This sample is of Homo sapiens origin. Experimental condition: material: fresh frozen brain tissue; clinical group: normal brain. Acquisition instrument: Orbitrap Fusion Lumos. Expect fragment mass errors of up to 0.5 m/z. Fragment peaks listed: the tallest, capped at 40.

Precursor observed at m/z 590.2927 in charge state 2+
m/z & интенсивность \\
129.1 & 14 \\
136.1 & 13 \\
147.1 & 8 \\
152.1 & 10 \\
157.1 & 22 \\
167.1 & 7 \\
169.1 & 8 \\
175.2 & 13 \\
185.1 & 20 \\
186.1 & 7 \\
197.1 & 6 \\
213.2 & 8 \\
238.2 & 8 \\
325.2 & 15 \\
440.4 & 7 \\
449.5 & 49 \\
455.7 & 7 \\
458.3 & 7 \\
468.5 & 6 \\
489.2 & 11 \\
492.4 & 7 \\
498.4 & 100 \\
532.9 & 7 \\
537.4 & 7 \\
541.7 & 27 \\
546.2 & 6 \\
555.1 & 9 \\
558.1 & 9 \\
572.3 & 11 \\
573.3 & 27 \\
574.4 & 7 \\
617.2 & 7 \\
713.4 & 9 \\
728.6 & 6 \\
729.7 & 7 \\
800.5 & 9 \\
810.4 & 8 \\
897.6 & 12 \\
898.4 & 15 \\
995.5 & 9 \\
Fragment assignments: [(175.2, "y1 +R"), (573.3, "y5"), (898.4, "y8 +SAS(+79.97)"), (995.5, "y9 +P"), (498.4, "y9 2+"), (555.1, "y10 2+ +L"), (185.1, "b2 +AL"), (440.4, "b5 +PSA"), (458.3, "y4-H2O"), (713.4, "y7-H3PO4"), (800.5, "y8-H3PO4"), (897.6, "y9-H3PO4"), (489.2, "y9-H2O 2+"), (167.1, "b2-H2O"), (157.1, "a2 or y1-H2O"), (449.5, "y9-H3PO4 2+ or y8 2+"), (541.7, "precursor-H3PO4 2+"), (574.4, "y5 M+1")]
Sequences that fit:
- ALPSAS(+79.97)PTSIR (0.95)
PTMs: phosphorylation on S6
Chemical formula: C47H83N14O19P
Calculated mass: 1178.5697 Da
Matched intensity: 66%
Bond coverage: 6 of 10
Protein's organism: Homo sapiens
Observed mass: 1178.571 Da
Order not fixed by the main ion series: S4-A5, P7-I10